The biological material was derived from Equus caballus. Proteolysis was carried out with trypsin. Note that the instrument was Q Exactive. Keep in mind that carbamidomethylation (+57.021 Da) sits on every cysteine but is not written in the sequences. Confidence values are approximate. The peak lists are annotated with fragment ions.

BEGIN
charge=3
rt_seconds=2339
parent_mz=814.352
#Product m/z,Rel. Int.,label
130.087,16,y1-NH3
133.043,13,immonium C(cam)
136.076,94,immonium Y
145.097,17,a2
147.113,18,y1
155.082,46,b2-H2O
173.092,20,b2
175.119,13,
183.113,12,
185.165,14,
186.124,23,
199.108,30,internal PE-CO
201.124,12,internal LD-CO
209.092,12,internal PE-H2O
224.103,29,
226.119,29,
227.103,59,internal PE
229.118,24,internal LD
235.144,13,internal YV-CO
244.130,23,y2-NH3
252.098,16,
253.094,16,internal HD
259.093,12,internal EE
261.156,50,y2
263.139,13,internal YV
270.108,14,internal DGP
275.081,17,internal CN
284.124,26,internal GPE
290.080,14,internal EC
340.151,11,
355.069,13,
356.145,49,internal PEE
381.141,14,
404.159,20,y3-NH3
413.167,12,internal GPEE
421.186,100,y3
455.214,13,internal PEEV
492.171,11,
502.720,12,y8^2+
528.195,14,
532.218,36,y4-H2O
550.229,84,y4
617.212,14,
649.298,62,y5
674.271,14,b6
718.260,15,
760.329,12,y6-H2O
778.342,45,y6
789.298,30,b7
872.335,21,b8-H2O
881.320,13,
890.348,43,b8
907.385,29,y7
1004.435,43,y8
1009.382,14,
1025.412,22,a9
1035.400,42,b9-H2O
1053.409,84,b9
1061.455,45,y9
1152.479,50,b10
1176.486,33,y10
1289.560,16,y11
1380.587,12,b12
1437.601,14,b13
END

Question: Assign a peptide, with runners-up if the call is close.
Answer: ATFGCHDTYVLDGPEEVECNK
Match confidence: very high

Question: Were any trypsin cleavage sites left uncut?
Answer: None present.